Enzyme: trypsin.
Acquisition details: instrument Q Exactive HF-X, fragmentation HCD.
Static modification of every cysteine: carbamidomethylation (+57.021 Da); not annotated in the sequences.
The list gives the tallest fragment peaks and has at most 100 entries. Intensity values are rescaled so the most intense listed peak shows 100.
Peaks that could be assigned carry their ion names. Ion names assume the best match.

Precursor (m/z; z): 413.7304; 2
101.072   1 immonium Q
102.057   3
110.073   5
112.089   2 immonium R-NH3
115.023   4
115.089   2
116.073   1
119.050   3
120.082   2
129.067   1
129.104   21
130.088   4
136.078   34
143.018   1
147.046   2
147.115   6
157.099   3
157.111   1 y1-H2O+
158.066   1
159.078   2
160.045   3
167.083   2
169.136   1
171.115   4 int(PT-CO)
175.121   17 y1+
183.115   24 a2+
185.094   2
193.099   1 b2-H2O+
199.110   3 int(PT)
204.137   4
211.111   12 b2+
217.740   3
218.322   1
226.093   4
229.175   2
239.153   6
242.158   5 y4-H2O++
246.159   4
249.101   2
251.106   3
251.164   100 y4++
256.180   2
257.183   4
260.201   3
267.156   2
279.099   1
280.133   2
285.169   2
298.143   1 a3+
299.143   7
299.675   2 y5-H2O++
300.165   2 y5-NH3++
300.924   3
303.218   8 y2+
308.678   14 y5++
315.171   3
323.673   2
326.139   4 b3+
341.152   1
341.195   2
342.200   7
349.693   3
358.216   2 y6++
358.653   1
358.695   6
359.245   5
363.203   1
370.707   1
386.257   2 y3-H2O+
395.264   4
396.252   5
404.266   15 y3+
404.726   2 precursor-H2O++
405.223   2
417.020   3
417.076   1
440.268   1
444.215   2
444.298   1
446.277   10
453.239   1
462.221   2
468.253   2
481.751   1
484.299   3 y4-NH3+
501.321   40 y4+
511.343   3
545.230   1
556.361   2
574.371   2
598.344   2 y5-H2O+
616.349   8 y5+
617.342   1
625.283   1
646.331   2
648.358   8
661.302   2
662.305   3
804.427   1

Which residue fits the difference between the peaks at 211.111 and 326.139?
The gap is 115.028, which matches aspartate (D), residue mass 115.027.

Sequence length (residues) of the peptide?
Its length is 7 residues.

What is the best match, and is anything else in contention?
[Gln->pyro-Glu]-QVDPTKR, 0.99

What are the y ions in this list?
y1, y2, y3, y4, y5 and y6.

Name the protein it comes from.
Diadenylate cyclase (cdaA, A0AAW9K5A5, Carnobacterium maltaromaticum), residues 106 to 112.

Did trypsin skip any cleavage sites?
The count is 1, after K6.